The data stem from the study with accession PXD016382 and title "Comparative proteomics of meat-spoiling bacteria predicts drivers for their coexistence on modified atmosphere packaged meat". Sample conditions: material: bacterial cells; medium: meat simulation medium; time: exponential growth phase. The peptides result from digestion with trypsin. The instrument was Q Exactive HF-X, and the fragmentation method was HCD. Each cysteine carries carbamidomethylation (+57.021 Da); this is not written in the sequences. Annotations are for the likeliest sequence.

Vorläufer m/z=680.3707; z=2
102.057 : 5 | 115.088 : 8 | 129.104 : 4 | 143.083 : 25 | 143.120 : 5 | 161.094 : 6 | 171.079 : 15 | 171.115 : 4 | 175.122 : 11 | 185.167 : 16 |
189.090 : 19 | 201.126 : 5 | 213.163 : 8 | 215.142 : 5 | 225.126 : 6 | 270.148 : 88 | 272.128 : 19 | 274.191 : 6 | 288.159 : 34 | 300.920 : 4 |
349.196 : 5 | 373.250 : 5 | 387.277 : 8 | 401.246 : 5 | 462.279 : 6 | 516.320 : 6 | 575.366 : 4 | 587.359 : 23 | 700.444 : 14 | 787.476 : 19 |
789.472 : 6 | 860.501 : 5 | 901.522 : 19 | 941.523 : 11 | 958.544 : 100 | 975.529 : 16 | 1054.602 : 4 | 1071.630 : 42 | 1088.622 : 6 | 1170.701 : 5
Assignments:
102.057 → E immonium
115.088 → a2
129.104 → y1-H2O
143.083 → b2
201.126 → y2-NH3
272.128 → b3
349.196 → y3
462.279 → y4
575.366 → y5
789.472 → y7
860.501 → y8
975.529 → y9
1088.622 → y10
Likeliest peptide: AAEIDADVILMAK (0.99)
Modifications: none | Theoretical neutral mass: 1358.7116 Da | Mass error: +11.2 ppm | Matched intensity: 19% | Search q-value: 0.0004 | Residues whose order the peaks leave open: D7-V8, M11-K13